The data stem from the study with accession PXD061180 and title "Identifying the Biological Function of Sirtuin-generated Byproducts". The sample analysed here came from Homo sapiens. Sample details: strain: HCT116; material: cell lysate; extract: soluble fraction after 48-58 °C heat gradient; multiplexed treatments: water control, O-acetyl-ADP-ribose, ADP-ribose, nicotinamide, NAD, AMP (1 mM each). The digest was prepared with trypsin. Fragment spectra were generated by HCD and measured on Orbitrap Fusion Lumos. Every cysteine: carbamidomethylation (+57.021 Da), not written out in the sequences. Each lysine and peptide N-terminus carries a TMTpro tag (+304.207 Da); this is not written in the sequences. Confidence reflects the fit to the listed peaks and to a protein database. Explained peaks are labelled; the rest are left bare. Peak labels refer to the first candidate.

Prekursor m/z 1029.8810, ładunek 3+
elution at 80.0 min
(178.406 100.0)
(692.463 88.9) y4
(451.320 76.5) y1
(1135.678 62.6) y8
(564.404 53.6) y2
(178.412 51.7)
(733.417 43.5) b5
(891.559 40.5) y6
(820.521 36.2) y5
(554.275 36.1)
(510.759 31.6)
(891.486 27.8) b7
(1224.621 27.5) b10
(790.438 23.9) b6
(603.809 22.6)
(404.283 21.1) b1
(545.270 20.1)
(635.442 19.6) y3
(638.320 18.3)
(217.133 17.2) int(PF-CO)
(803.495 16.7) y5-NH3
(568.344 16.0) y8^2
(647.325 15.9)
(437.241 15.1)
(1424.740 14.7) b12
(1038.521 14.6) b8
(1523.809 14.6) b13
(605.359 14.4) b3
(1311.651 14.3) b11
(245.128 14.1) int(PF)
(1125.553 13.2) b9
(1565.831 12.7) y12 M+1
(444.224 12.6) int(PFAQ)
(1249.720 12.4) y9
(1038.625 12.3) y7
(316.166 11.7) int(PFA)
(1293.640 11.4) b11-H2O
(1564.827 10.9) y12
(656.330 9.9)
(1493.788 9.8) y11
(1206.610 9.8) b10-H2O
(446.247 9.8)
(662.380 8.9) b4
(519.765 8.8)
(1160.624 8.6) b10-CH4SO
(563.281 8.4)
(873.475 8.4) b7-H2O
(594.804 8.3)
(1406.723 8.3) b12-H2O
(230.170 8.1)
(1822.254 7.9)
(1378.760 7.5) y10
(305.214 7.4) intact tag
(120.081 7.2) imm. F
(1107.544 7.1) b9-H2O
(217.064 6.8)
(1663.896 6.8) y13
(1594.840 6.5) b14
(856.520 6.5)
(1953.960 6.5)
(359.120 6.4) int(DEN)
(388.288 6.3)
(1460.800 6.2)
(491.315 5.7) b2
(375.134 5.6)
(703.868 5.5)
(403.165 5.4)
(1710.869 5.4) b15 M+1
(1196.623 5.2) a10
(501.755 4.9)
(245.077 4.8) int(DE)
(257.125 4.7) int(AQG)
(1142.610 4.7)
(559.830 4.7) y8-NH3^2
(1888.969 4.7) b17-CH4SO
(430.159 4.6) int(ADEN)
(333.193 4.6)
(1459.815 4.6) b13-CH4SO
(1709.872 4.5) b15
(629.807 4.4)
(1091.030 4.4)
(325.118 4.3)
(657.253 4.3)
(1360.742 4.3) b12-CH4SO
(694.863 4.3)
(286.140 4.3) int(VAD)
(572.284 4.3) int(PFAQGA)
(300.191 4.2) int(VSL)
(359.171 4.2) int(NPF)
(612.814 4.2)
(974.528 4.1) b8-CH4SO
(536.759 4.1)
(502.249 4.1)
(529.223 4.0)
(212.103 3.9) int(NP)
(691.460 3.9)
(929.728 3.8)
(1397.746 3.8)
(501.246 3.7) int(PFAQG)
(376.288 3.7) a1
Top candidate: VSNGAGTM[Oxidation]SVSLVADENPFAQGALK (0.99)
Calculated monoisotopic mass: 3086.6203 Da | Mass error: +0.3 ppm | Intensity explained: 66% | Backbone bonds with an ion: 24 of 24 | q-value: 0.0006 | Source protein: Gelsolin (GSN, P06396) | Species: Homo sapiens | Observed mass: 3086.621 Da | Residues the ladder does not order: none